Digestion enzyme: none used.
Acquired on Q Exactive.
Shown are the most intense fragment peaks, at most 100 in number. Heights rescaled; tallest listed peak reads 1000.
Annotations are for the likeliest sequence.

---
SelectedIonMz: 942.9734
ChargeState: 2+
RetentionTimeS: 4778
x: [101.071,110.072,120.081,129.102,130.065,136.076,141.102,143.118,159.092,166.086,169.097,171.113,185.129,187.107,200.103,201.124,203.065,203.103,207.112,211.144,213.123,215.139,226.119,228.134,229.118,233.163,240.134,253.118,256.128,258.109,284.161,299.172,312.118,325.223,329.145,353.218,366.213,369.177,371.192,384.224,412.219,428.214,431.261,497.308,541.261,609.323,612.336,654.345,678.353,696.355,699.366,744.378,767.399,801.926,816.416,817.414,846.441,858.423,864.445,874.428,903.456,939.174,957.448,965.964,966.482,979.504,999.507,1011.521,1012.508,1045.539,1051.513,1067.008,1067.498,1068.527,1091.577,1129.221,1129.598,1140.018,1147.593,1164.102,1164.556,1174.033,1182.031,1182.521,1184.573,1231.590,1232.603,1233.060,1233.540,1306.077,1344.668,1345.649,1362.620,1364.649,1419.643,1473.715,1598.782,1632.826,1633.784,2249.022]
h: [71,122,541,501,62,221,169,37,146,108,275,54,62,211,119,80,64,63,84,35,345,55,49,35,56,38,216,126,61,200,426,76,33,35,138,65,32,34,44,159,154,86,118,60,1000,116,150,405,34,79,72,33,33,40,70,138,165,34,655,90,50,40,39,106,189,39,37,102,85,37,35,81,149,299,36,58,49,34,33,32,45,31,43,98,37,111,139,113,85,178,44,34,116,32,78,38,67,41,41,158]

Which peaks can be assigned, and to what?
y1 = 166.086; y2 = 253.118; y5 = 609.323; y6 = 696.355; y7 = 767.399; y8 = 864.445; y9 = 1011.521; y10 = 1068.527; y11 = 1231.590; y13 = 1473.715; b2 = 213.123; b3 = 284.161; b4 = 412.219; b5 = 541.261; b6 = 654.345; b7 = 817.414; b8 = 874.428; b15 = 1632.826; y8-H2O = 846.441; y10-NH3 = 1051.513; a2 = 185.129; a4 = 384.224; internal PA-CO = 141.102; internal VA-CO = 143.118; internal PA = 169.097; internal VA = 171.113; internal AQ = 200.103; internal LD-CO = 201.124; internal DS = 203.065; internal LD = 229.118; internal PAS = 256.128; internal QE = 258.109; internal VAQ = 299.172; internal AQE = 329.145; internal QEL = 371.192; internal VAQE = 428.214; internal PASKL = 497.308; internal PASKLD = 612.336; imm Q = 101.071; imm F = 120.081; imm Y = 136.076; y11 13C = 1232.603

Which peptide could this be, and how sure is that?
[Acetyl]-AVAQELYGFPASKLDSF
How sure: near certain

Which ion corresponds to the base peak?
What appears at m/z 541.261 is b5, namely the first 5 residues (AVAQE), charge 1+.

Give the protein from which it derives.
2'-5'-oligoadenylate synthase-like protein 1 (Oasl1, Q8VI94), residues 2 to 18.

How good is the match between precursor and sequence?
Calculated m/z 942.9725 implies an error of +0.9 ppm.